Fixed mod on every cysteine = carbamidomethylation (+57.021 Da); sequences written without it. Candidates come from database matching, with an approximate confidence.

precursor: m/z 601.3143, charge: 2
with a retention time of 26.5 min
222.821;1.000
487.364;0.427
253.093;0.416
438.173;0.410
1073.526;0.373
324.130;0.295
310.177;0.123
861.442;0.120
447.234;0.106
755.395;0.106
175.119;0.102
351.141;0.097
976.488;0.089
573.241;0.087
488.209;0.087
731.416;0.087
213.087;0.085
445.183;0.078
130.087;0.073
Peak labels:
ion	m/z
y2 +YK	310.177
y3 +H	447.234
y7	861.442
y8 +D	976.488
y9 +P	1073.526
b7	755.395
y1-NH3	130.087
Interpretation: KPDTALEHYK
Reliability: 99%
PTMs: none; Precursor error: +0.1 ppm; Cleavages seen: 5 of 9; Measured neutral mass: 1200.614 Da

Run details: Organism of origin: Cajanus cajan. The enzyme used for digestion was trypsin. MS instrument: Q Exactive HF.